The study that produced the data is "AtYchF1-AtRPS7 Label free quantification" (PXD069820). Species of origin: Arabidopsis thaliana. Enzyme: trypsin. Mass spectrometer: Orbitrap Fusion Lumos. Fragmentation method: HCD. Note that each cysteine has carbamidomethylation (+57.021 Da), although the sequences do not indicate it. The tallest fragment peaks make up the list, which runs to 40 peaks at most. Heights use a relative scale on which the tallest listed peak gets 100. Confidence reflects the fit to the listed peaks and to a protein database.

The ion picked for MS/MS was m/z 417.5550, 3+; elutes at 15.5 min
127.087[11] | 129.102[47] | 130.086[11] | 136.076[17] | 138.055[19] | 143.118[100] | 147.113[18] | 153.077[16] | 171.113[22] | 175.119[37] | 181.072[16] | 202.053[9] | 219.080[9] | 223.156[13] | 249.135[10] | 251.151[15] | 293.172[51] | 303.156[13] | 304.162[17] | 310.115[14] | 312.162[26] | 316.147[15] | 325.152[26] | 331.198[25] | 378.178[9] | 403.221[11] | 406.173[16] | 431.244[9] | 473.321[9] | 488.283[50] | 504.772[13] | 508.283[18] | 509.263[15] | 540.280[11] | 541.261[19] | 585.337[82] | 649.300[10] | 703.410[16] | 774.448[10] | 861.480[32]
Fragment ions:
mz,ion
175.12,y1
304.16,y2
488.28,y4
585.34,y5
293.17,y5(2+)
251.15,b2
649.30,b5-NH3
325.15,b5-NH3(2+)
223.16,a2
Sequence: HIEK[Carbamyl]DPALER (45%); alternatively [Carbamyl]-HIEKDPALER (30%)
Positional isomers that this scan does not fully resolve.